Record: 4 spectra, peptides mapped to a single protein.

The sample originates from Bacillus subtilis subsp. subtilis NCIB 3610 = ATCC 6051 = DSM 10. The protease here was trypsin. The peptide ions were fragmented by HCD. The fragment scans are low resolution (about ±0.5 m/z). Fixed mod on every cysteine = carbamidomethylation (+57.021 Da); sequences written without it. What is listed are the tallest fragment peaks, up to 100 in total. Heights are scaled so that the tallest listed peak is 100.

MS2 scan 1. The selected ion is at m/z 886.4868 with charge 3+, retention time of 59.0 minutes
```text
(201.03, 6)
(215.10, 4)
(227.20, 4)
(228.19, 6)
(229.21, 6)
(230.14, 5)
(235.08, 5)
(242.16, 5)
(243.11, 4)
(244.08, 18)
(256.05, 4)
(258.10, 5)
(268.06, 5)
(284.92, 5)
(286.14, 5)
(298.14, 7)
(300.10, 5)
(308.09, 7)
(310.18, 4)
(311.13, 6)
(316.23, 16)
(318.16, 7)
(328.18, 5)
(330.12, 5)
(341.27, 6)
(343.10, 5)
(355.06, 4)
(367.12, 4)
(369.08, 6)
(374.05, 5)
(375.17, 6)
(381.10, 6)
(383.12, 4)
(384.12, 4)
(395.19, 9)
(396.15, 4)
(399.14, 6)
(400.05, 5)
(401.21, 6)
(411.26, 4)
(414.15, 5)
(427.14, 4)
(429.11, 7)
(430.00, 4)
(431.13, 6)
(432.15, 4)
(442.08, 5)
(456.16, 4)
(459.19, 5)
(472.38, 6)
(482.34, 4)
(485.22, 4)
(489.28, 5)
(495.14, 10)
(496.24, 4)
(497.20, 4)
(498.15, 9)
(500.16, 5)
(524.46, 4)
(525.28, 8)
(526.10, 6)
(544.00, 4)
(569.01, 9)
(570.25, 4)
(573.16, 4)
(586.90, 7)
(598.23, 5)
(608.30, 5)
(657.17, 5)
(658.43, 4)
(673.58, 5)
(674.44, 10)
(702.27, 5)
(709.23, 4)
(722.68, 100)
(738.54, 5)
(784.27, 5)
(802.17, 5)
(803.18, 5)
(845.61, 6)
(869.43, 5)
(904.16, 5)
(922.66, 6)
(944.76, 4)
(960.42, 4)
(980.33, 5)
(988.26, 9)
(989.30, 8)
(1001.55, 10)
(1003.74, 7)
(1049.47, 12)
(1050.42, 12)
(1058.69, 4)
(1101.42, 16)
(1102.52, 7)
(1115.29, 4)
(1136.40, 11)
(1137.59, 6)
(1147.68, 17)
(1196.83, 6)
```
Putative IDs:
#1 KLTGDWTWLIPPISPAATHIFHR: confident, 99%
Ions assigned:
459.19: y3
709.23: y5
1049.47: y9
1136.40: y10
569.01: y10++
722.68: y13++
242.16: b2
343.10: b3
988.26: b8
495.14: b8++
1101.42: b9
498.15: b5-NH3
1102.52: b9 isotope
1137.59: y10 isotope

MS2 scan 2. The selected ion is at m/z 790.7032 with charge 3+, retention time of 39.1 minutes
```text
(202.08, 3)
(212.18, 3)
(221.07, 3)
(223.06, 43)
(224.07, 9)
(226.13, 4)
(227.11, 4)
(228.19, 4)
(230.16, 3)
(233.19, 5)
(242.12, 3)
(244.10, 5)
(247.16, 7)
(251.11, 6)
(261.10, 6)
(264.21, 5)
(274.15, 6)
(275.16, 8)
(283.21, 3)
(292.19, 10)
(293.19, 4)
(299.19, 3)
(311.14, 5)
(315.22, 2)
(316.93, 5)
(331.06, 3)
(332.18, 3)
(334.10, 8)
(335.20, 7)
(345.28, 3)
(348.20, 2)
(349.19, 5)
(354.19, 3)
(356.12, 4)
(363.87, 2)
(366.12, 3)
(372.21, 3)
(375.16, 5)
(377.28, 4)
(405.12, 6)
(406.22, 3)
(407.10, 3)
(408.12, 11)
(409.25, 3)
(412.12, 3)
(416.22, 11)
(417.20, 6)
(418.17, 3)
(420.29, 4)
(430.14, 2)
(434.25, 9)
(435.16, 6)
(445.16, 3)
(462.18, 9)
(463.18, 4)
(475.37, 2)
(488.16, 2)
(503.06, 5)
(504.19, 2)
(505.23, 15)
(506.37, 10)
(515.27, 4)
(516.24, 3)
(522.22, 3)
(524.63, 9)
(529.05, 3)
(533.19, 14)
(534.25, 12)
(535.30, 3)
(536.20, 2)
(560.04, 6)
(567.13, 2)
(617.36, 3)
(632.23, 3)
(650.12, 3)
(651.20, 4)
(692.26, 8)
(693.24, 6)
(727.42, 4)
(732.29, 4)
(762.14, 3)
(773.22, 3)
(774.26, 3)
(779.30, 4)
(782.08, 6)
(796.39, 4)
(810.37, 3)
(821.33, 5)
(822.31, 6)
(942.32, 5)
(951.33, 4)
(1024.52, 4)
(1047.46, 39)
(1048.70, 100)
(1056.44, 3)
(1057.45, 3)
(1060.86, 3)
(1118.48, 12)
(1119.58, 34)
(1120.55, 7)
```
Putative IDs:
#1 SYDNSIVKPNYFYQDKPYE: confident, 99%
Ions assigned:
311.14: y2
408.12: y3
651.20: y5
942.32: y7
251.11: b2
366.12: b3
567.13: b5
1118.48: b10
462.18: b4-H2O
223.06: a2
409.25: y3 isotope

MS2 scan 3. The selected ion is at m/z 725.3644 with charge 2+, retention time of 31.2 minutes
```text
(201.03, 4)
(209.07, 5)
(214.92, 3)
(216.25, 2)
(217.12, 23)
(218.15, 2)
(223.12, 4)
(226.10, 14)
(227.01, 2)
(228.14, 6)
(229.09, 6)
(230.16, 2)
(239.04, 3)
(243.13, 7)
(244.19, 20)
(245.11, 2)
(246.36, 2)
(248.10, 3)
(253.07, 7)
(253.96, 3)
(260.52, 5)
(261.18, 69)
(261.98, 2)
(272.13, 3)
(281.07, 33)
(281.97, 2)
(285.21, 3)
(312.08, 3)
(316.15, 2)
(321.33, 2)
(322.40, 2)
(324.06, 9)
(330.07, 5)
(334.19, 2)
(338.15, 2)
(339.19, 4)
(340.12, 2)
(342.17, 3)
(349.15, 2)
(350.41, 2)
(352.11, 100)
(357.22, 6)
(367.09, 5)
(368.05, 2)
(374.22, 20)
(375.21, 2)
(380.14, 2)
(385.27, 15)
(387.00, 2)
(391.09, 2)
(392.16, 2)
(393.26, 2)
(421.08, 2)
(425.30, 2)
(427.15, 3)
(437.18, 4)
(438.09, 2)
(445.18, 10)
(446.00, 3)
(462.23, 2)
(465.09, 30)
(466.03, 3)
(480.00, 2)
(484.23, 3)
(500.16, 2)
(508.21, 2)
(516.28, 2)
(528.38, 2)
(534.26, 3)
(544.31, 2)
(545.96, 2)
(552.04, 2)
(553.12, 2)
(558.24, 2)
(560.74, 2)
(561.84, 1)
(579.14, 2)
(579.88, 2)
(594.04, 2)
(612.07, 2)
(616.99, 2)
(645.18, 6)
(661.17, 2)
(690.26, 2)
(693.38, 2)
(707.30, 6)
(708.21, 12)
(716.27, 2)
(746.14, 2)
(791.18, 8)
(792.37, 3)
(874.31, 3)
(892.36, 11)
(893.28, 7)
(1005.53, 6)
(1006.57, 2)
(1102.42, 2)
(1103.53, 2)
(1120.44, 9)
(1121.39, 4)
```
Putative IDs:
#1 SEIDLTGSYVHTK: confident, 99%
Ions assigned:
248.10: y2
385.27: y3
484.23: y4
791.18: y7
892.36: y8
1005.53: y9
1120.44: y10
217.12: b2
330.07: b3
445.18: b4
312.08: b3-H2O
427.15: b4-H2O
446.00: b4 isotope
792.37: y7 isotope
893.28: y8 isotope
1006.57: y9 isotope
1121.39: y10 isotope

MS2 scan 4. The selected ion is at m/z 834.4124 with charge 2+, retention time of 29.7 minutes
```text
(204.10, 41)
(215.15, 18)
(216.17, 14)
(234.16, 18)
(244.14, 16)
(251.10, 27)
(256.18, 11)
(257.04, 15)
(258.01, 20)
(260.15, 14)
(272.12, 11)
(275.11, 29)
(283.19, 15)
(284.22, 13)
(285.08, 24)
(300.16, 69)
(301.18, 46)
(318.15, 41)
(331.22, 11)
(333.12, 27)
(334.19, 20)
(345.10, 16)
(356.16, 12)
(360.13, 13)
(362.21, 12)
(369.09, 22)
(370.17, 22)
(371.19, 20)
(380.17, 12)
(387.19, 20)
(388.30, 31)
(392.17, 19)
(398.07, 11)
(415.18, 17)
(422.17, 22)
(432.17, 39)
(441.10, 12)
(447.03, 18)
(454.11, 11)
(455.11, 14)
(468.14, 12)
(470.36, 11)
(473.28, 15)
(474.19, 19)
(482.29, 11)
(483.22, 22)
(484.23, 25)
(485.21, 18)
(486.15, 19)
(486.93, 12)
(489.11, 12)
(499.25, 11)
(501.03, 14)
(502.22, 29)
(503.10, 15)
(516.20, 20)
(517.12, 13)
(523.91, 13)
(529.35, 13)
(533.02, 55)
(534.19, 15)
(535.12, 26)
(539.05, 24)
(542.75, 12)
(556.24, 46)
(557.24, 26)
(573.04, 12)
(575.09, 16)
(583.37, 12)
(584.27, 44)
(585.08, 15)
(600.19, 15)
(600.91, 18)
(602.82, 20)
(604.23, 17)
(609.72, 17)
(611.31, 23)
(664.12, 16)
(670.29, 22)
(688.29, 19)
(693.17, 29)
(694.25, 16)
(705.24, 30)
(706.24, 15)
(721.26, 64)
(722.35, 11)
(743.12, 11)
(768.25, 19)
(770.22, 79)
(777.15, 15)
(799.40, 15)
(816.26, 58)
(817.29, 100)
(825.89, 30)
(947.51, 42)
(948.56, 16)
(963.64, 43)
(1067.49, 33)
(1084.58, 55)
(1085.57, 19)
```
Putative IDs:
#1 DALFHHIETATNNGK: confident, 99%
Ions assigned:
204.10: y2
318.15: y3
432.17: y4
604.23: y6
705.24: y7
947.51: y9
1084.58: y10
300.16: b3
447.03: b4
584.27: b5
721.26: b6
963.64: b8
272.12: a3
556.24: a5
533.02: y5 or b9++
585.08: b5 isotope
706.24: y7 isotope
722.35: b6 isotope
948.56: y9 isotope
1085.57: y10 isotope

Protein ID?
Nitric oxide synthase oxygenase (nos, O34453).

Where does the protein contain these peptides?
SEIDLTGSYVHTK (37-49), DALFHHIETATNNGK (91-105), KLTGDWTWLIPPISPAATHIFHR (322-344), SYDNSIVKPNYFYQDKPYE (345-363).

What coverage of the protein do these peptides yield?
Together they cover 70 out of 363 residues (19%).